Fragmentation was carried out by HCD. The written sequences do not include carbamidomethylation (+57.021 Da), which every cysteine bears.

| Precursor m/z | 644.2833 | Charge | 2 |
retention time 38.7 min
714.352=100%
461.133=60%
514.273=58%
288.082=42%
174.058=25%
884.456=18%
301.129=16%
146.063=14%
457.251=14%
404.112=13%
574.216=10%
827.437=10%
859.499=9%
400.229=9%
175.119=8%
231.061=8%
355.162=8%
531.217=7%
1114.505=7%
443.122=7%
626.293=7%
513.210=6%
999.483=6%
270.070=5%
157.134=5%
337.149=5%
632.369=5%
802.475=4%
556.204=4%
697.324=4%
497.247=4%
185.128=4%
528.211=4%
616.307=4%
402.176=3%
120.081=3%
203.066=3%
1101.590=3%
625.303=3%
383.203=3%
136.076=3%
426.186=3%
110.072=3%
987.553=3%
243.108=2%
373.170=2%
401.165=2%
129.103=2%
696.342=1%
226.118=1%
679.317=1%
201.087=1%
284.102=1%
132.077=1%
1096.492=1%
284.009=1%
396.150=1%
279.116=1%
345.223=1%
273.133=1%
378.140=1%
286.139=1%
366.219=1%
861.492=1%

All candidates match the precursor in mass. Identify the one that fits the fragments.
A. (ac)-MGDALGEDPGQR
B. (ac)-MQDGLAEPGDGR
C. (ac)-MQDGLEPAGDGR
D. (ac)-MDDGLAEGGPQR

Chosen: D ((ac)-MDDGLAEGGPQR). Matches among the b and y ions: 4 for A, 3 for B, 3 for C and 13 for D.

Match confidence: 99%
Labelled peaks:
y1+	175.119
y3+	400.229
y4+	457.251
y5+	514.273
y7+	714.352
y8+	827.437
y9+	884.456
y10+	999.483
y11+	1114.505
b1+	174.058
b3+	404.112
b4+	461.133
b5+	574.216
y3-NH3+	383.203
y5-NH3+	497.247
y6-H2O+	625.303
y6-NH3+	626.293
y7-H2O+	696.342
y7-NH3+	697.324
y11-H2O+	1096.492
b4-H2O+	443.122
b5-H2O+	556.204
a1+	146.063
internal LA-CO	157.134
internal LA	185.128
internal AE	201.087
internal DD-CO	203.066
internal PQ	226.118
internal DD	231.061
internal DGL	286.139
internal DDG	288.082
internal DDGL	401.165